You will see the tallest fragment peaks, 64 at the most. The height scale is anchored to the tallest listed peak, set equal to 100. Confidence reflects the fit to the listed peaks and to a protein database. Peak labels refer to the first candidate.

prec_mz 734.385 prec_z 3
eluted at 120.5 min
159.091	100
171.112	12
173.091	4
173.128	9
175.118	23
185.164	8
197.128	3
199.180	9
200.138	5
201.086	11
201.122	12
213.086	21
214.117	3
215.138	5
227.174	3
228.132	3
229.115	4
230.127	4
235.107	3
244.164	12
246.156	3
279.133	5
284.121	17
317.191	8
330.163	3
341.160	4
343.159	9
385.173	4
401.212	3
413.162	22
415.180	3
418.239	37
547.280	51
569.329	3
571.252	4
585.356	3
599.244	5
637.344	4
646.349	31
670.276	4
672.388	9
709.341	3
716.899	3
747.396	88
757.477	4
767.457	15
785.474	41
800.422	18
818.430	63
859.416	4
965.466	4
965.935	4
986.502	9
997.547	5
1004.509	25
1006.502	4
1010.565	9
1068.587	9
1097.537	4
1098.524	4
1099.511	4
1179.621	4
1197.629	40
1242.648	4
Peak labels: 159.091 (immonium W) | 747.396 (y7) | 818.430 (y8) | 547.280 (y5) | 785.474 (b7) | 1197.629 (b11) | 418.239 (y4) | 646.349 (y6) | 1004.509 (y9) | 175.118 (y1) | 413.162 (int PDAE) | 213.086 (int PD) | 800.422 (y8-H2O) | 284.121 (int PDA) | 767.457 (b7-H2O) | 201.122 (int SI) | 201.086 (int AE) | 672.388 (b6) | 1068.587 (b10) | 173.128 (int SI-CO) | 986.502 (y9-H2O) | 317.191 (y3) | 215.138 (int LT) | 599.244 (int PDAEW) | 997.547 (b9) | 859.416 (y16²⁺) | 757.477 (a7) | 670.276 (int PDAEWA) | 1179.621 (b11-H2O) | 173.091 (int AT) | 229.115 (int VE) | 585.356 (b5) | 197.128 (int LT-H2O) | 246.156 (y2) | 330.163 (int TVE) | 401.212 (y4-NH3)
Call: KLELTSIPDAEWATVETAAR
P(correct): 0.99
Formula: C97H157N25O33; Explained intensity: 83%; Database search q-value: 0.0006; Observed mass: 2200.133 Da

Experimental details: Protein digestion was performed with trypsin. The instrument used was Q Exactive.